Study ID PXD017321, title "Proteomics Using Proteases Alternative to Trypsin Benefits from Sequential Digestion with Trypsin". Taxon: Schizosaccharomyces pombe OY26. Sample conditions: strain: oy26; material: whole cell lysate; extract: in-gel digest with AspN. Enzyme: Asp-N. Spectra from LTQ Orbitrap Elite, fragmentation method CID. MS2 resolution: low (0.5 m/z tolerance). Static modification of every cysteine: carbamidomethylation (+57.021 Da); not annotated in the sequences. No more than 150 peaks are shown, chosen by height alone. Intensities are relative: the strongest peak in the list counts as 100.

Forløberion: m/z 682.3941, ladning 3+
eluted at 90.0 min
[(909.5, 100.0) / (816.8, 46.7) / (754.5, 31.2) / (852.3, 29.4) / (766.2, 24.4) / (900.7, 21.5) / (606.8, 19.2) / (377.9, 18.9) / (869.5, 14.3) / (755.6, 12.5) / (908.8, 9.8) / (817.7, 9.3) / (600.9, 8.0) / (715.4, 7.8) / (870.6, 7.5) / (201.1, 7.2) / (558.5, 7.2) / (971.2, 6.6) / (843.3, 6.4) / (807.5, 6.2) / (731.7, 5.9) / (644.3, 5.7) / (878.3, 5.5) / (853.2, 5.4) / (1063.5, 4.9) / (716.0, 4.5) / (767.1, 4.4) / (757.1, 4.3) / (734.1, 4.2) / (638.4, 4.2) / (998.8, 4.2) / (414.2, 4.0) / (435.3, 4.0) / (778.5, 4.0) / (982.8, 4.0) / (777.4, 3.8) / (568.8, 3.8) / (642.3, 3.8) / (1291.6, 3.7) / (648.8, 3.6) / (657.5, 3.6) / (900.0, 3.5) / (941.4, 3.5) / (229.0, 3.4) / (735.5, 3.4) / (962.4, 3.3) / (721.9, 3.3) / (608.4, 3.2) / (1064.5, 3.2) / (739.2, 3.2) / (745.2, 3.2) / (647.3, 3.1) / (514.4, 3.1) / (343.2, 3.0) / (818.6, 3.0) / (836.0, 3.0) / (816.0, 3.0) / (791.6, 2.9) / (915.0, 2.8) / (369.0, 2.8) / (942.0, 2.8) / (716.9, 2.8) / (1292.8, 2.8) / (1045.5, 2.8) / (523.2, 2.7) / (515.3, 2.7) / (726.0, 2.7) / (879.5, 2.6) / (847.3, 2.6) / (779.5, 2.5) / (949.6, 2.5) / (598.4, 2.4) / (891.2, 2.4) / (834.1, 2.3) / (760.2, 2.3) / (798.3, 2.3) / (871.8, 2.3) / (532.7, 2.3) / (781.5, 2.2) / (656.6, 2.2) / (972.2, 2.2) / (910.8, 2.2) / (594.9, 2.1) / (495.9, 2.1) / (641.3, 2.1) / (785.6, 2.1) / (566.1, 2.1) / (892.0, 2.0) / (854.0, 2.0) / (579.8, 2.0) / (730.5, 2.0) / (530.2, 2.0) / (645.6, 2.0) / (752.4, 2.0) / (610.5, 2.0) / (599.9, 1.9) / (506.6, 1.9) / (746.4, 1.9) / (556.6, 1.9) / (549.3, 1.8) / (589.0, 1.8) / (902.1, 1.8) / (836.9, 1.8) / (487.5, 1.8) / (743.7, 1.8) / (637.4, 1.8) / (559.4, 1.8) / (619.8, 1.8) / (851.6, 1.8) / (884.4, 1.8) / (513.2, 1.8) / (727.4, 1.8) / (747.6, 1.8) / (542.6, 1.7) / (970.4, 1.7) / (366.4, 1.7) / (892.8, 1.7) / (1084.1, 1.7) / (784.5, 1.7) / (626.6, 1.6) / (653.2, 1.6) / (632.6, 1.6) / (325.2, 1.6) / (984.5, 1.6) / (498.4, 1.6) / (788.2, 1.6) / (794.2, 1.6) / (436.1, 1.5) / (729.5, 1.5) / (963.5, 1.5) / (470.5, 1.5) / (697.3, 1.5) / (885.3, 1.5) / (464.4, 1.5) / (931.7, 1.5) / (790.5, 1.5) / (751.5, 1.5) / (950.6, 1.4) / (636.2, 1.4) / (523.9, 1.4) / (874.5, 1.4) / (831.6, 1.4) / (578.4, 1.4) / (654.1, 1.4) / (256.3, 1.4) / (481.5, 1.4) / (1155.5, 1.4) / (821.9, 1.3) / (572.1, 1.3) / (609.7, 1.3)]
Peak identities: y5 at 558.5, y6 +V at 657.5, y7 +P at 754.5, y7++ at 377.9, y8 +D at 869.5, y14++ at 766.2, y15++ +T at 816.8, y16++ +A at 852.3, y17++ +N at 909.5, y17+++ at 606.8, b2 +DI at 229.0, b3 +N at 343.2, b4 +A at 414.2, b9 at 962.4, b10 +T at 1063.5, b12 +ID at 1291.6, y5 isotope at 559.4, y7 isotope at 755.6, y8 isotope at 870.6, b9 isotope at 963.5, b10 isotope at 1064.5, b12 isotope at 1292.8
Leading candidate: DINATTFKATIDPVAKVLK
Reliability: 99%
Elemental formula: C93H157N23O28
Precursor error: +1.8 ppm
Bonds covered: 10 of 18
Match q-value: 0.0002
Neutral mass: 2044.160 Da
Stretches of unproven order: D1-I2, T6-A9, A15-K19